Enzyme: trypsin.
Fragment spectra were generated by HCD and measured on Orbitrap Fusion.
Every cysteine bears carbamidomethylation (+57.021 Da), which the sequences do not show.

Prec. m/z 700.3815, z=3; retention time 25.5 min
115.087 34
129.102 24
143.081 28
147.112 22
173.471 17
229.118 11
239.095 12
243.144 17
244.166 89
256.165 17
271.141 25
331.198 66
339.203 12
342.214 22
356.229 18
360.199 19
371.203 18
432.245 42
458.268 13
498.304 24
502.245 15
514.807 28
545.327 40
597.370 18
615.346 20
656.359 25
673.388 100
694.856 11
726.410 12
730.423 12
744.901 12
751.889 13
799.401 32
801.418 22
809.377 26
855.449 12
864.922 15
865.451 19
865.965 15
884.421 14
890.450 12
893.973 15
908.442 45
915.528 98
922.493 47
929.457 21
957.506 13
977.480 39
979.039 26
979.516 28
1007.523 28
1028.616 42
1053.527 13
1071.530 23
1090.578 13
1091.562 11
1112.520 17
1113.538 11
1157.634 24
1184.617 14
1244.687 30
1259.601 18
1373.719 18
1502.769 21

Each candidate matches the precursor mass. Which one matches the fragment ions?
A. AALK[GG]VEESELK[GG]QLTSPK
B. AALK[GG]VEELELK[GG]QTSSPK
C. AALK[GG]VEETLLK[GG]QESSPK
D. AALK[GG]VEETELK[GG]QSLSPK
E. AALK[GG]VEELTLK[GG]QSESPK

(A)

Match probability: 0.90
Assignments:
  673.388 y6
  915.528 y7
  244.166 y2
  331.198 y3
  922.493 y14++
  1028.616 y8
  432.245 y4
  545.327 y5
  115.087 a2
  1244.687 y10
  143.081 b2
  514.807 y8++
  979.039 y15++
  656.359 y6-NH3
  498.304 b4
  129.102 y1-H2O
  1071.530 b9
  147.112 y1
  801.418 y13++
  342.214 internal K[GG]V
  1502.769 y12
  356.229 internal LK[GG]
  1373.719 y11
  597.370 b5
  371.203 internal K[GG]Q
  256.165 b3
  1184.617 b10
  458.268 y7++
  1053.527 b9-H2O
  751.889 y12++
  855.449 b7
  726.410 b6
  229.118 internal VE